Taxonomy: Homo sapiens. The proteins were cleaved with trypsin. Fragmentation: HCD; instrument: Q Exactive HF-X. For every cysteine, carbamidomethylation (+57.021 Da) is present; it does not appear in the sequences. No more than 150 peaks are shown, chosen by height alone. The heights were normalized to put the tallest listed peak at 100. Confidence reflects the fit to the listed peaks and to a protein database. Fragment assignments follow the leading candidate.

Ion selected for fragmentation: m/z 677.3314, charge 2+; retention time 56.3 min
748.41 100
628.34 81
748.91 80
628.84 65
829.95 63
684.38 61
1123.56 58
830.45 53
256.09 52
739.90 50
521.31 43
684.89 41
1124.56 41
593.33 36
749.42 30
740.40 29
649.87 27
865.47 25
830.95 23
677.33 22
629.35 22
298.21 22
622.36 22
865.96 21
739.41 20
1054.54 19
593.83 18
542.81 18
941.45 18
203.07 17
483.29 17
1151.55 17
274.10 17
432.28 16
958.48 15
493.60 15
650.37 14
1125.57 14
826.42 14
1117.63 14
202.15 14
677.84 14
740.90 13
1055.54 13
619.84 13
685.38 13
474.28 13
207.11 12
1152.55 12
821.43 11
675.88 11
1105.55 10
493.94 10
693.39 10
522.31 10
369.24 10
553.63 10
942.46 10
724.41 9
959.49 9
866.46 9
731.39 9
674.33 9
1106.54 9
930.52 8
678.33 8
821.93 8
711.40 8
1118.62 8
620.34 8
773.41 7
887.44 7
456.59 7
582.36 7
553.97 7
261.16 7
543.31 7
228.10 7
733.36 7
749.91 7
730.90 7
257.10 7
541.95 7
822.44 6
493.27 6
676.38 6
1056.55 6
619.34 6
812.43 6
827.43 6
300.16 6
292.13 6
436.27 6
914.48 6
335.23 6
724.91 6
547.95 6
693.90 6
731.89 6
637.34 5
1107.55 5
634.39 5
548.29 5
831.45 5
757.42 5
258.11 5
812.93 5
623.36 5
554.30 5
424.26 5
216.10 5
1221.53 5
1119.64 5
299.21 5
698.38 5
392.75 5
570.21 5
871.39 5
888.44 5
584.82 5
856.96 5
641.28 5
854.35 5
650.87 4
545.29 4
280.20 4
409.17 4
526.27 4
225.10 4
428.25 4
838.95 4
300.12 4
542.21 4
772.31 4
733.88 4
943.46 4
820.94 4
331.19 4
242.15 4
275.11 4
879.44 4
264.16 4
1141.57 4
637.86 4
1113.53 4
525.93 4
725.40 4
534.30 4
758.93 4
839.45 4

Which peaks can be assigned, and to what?
298.21 y(2), 369.24 y(3), 483.29 y(4), 582.36 y(5), 711.40 y(6), 826.42 y(7), 941.45 y(8), 1054.54 y(9), 1221.53 y(10), 300.12 b(2), 772.31 b(6), 871.39 b(7), 280.20 y(2)-H2O, 693.39 y(6)-H2O, 1123.56 y(10)-H3PO4, 202.15 b(2)-H3PO4, 545.29 b(5)-H3PO4, 674.33 b(6)-H3PO4, 773.41 b(7)-H3PO4, 854.35 b(7)-NH3, 887.44 b(8)-H3PO4, 958.48 b(9)-H3PO4, 1105.55 b(10)-H3PO4, 628.34 precursor-H3PO4++, 677.33 precursor++, 299.21 y(2) isotope, 628.84 precursor-H3PO4++ isotope, 629.35 precursor-H3PO4++ 2nd isotope, 827.43 y(7) isotope, 888.44 b(8)-H3PO4 isotope, 942.46 y(8) isotope, 943.46 y(8) 2nd isotope, 959.49 b(9)-H3PO4 isotope, 1055.54 y(9) isotope, 1056.55 y(9) 2nd isotope, 1106.54 b(10)-H3PO4 isotope, 1107.55 b(10)-H3PO4 2nd isotope, 1124.56 y(10)-H3PO4 isotope, 1125.57 y(10)-H3PO4 2nd isotope

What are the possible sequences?
K[Label:2H(4)]S[Phospho]LDDEVNAFK[Label:2H(4)], 99%

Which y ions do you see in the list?
y2, y3, y4, y5, y6, y7, y8, y9 and y10.

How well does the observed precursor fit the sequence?
The expected m/z is 677.3305, making the error +1.3 ppm.

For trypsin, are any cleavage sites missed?
There are none.